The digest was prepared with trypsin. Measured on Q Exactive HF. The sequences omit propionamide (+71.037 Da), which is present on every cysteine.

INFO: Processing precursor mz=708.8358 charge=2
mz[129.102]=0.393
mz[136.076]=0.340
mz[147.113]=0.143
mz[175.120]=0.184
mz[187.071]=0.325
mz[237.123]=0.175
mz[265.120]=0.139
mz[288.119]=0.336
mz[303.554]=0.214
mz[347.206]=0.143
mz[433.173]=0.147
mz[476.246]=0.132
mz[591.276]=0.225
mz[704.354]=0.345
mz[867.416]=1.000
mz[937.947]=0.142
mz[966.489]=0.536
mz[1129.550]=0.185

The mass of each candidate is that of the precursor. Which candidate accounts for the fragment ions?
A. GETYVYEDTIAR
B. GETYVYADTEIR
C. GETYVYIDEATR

C = GETYVYIDEATR. Match counts for b and y ions: 7 for A, 7 for B and 10 for C.

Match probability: 99%
Peaks accounted for: y1 (175.120); y3 (347.206); y4 (476.246); y5 (591.276); y6 (704.354); y7 (867.416); y8 (966.489); y9 (1129.550); b2 (187.071); b3 (288.119); b4-H2O (433.173); internal TY-CO (237.123); internal TY (265.120); imm. Y (136.076)